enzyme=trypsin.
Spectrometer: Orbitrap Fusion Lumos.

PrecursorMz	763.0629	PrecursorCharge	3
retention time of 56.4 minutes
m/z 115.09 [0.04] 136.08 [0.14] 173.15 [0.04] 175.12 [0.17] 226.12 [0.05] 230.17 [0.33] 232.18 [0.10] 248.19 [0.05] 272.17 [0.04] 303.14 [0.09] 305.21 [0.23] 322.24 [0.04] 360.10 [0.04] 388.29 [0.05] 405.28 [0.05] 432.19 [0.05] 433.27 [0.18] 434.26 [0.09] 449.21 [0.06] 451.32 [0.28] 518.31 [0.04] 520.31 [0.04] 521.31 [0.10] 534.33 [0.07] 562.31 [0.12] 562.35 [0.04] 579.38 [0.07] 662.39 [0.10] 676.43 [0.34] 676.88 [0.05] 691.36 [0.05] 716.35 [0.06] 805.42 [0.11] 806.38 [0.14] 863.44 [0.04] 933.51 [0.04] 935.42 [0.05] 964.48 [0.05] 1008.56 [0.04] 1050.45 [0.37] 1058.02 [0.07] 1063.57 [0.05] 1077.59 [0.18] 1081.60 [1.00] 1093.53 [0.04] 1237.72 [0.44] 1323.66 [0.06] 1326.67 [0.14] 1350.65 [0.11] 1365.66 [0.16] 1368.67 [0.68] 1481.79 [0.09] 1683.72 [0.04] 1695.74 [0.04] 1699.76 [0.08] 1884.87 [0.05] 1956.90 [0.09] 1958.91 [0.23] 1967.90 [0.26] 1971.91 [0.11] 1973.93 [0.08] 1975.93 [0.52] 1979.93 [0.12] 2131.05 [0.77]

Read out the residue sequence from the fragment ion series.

Precursor m/z 763.0629 at 3+ works out to 2286.167 Da neutral mass.

y series, read from the C-terminus, beginning at water plus a proton (19.018):
y1 451.32: +432.30 = K(+304.21)
y2 579.38: +128.06 = Q
y3 676.43: +97.05 = P
y ion 1237.72: +561.29 = an unassigned stretch
y ion 1481.79: +244.07 = a gap (could be D + E, or M(+15.99) + P, in either order)
Last y ion to whole peptide (MH+): 805.38 = an unassigned stretch

The b-ion series, read from the N-terminus, with a start of 1.007 (one proton):
b1 433.27: +432.26 = Q with the terminal +304.21
b2 562.31: +129.04 = E
b3 691.36: +129.05 = E
b4 806.38: +115.02 = D
b5 935.42: +129.04 = E
b6 1050.45: +115.03 = D

These steps get as far as (+304.21)-QEEDED{561.29}PQK(+304.21), leaving the gaps open.

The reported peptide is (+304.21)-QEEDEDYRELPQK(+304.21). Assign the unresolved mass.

561.29 = YREL (calculated 561.291)
Whole peptide: calculated 2286.163 Da, measured 2286.167.

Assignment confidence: 99%
Fragment ions: 1237.72 [y7], 1050.45 [b6], 676.43 [y3], 451.32 [y1], 305.21 [cleaved tag], 433.27 [b1], 136.08 [imm(Y)], 806.38 [b4], 562.31 [b2], 1481.79 [y9], 534.33 [a2], 579.38 [y2], 449.21 [YRE internal], 935.42 [b5], 691.36 [b3], 405.28 [a1], 676.88 [y8++], 863.44 [y11++], 562.35 [y2-NH3], 360.10 [DED internal]